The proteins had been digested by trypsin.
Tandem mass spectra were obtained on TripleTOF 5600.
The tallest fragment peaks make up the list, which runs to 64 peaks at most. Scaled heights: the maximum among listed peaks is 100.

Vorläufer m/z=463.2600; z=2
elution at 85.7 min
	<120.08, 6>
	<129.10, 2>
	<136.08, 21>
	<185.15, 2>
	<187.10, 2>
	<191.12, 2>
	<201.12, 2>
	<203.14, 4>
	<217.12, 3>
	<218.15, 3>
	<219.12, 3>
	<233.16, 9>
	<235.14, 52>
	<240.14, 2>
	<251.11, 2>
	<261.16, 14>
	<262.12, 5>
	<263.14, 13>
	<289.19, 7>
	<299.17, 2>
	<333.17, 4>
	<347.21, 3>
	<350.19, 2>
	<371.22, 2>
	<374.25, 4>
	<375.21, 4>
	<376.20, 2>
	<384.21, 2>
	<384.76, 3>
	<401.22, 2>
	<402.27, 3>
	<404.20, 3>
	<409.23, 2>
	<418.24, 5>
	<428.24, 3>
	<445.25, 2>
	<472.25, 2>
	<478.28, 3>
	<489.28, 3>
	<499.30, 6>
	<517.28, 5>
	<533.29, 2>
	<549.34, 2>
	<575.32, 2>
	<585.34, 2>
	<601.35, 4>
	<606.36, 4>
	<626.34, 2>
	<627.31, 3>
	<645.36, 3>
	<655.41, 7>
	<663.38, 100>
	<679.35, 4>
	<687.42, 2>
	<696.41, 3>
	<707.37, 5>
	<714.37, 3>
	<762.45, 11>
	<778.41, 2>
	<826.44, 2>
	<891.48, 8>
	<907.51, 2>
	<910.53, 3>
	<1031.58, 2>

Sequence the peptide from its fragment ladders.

The precursor appears at m/z 463.2600 with charge 2+; its neutral mass is 924.505 Da.

y ions in order from the C-terminus, measured from water plus a proton (19.018):
y? 289.19: +270.17 = a stretch of undetermined residues
y? 402.27: +113.08 = L/I
y? 549.34: +147.07 = F
y? 606.36: +57.02 = G
y? 663.38: +57.02 = G
y? 762.45: +99.07 = V
Last y -> MH+ (whole peptide): 163.06 = Y

Result: YVGGFL[gap 270.17], incomplete where a mass is shown. L stands for leucine or isoleucine, which have the same mass.

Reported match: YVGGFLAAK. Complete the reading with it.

Gap 270.17 -> AAK (270.169)
Total: 924.507 Da calculated, 924.505 Da from the precursor.

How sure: 99%
Peak labels:
y3 +AAK	289.19
y4 +L	402.27
y5 +F	549.34
y6 +G	606.36
y7 +G	663.38
y8 +V	762.45
b2 +YV	263.14
y1-H2O	129.10
a2	235.14
internal-FL-CO	233.16
internal-FL	261.16
internal-GGF	262.12
immonium F	120.08
immonium Y	136.08